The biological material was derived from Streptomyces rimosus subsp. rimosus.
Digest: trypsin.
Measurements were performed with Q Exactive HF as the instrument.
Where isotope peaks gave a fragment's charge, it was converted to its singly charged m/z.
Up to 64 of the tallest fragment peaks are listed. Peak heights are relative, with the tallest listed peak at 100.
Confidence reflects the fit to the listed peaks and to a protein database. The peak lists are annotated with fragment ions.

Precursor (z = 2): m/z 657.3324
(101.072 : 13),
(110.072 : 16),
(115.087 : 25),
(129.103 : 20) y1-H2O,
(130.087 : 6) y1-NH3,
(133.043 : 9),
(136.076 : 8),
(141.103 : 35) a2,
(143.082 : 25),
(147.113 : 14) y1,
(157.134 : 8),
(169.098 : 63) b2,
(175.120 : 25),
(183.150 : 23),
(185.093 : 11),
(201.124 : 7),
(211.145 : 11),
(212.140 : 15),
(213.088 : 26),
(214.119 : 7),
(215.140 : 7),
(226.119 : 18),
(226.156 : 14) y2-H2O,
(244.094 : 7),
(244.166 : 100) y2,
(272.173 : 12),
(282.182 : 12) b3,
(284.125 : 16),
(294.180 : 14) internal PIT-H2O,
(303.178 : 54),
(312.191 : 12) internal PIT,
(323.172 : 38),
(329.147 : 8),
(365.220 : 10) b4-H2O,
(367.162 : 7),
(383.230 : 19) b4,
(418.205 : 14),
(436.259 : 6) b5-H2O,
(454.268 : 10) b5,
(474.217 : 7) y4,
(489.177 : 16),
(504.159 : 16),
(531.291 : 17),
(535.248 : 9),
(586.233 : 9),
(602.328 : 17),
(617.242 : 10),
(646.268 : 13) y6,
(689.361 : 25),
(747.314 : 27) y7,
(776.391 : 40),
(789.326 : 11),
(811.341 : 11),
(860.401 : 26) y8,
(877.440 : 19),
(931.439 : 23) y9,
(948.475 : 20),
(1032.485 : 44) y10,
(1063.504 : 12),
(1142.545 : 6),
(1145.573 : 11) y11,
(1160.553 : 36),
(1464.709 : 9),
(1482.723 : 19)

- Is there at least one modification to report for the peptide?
  None.

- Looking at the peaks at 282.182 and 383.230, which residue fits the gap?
  It works out to 101.048, which fits threonine (T) (residue mass 101.048).

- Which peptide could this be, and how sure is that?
    APITALTGDDDPK - 99%

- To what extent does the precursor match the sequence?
  The theoretical value, m/z 657.3328, yields a relative error of -0.6 ppm.

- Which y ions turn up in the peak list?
  y1, y2, y4, y6, y7, y8, y9, y10 and y11.

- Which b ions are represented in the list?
  b2, b3, b4 and b5.

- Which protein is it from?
  Phenyloxazoline synthase MbtB (mbtB1, A0ABY3YX84), residues 191 to 203.